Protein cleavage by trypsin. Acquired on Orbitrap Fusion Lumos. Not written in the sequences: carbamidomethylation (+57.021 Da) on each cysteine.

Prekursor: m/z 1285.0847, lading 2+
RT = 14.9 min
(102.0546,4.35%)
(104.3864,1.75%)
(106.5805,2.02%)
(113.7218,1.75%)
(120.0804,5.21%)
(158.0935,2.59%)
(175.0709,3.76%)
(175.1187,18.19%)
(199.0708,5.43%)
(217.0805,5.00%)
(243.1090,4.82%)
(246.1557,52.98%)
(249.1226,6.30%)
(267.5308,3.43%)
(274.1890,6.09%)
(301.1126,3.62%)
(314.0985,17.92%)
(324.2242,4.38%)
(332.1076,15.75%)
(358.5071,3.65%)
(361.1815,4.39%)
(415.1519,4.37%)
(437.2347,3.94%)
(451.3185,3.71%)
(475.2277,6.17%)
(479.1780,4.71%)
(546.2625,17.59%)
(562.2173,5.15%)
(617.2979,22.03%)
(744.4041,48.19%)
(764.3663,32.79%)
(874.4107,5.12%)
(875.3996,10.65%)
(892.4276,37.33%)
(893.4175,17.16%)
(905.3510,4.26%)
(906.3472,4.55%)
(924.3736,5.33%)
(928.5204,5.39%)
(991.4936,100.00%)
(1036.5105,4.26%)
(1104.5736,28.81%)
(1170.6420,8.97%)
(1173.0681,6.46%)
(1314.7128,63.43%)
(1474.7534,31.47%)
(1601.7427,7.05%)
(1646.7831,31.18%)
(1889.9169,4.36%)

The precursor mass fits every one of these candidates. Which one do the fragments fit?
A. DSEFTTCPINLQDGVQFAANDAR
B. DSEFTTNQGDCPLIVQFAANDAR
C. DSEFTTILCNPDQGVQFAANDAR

Selected: B, DSEFTTNQGDCPLIVQFAANDAR. Totals of matched b and y ions: 11 for A, 15 for B and 11 for C.

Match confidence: 99%
Fragment annotation:
  102.0546 Imm-E
  120.0804 Imm-F
  158.0935 y1-NH3
  175.0709 a2
  175.1187 y1
  199.0708 internal SE-H2O
  217.0805 internal SE
  243.1090 internal NQ
  246.1557 y2
  249.1226 internal FT
  301.1126 internal QGD
  314.0985 b3-H2O
  332.1076 b3
  361.1815 y3
  475.2277 y4
  479.1780 b4
  546.2625 y5
  562.2173 b5-H2O
  617.2979 y6
  764.3663 y7
  874.4107 y8-H2O
  875.3996 y8-NH3
  892.4276 y8
  905.3510 b8-H2O
  906.3472 b8-NH3
  991.4936 y9
  1104.5736 y10
  1314.7128 y12
  1474.7534 y13
  1646.7831 y15